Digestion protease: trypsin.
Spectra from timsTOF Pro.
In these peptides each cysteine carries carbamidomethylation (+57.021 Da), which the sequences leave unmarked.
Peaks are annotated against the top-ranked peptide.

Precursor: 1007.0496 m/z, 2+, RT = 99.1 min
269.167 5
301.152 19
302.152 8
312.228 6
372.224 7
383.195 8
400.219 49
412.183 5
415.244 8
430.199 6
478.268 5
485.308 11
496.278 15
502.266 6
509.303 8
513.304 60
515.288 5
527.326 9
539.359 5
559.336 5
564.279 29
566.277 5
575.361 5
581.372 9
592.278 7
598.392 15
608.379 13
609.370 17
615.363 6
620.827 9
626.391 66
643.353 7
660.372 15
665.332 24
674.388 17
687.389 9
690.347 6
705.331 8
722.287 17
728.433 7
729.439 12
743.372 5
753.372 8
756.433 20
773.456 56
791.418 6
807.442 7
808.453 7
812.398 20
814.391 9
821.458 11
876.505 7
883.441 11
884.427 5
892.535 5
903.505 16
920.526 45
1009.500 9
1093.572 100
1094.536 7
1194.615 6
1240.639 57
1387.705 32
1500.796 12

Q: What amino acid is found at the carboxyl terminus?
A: K = lysine.

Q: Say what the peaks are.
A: 564.279 y5 | 665.332 y6 +T | 812.398 y7 +F | 883.441 y8 +A | 1093.572 y10 +PL | 1240.639 y11 +F | 620.827 y11^2 | 1387.705 y12 +F | 1500.796 y13 +L | 807.442 y14^2 +L | 301.152 b3 +SNV | 400.219 b4 +V | 513.304 b5 +L | 626.391 b6 +L | 773.456 b7 +F | 920.526 b8 +F | 383.195 b4-17 | 496.278 b5-17 | 608.379 b6-18 | 756.433 b7-17 | 903.505 b8-17 | 372.224 a4 | 485.308 a5 | 598.392 a6 | 892.535 a8 | 312.228 internal VVL

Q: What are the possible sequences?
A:
1) SNVVLLFFPLAFTGVCTK (99%)

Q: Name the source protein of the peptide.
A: Thioredoxin domain-containing protein (XAT740_LOCUS18163, A0A814NVY3, Adineta ricciae), residues 31 to 48 (shared; other genes: 1).

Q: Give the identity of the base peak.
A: Ion: y10. m/z: 1093.572. Corresponds to the last 10 residues (PLAFTGVCTK), charge 1+.

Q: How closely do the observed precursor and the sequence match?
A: m/z calculated: 1007.0475. Resulting error: +2.1 ppm.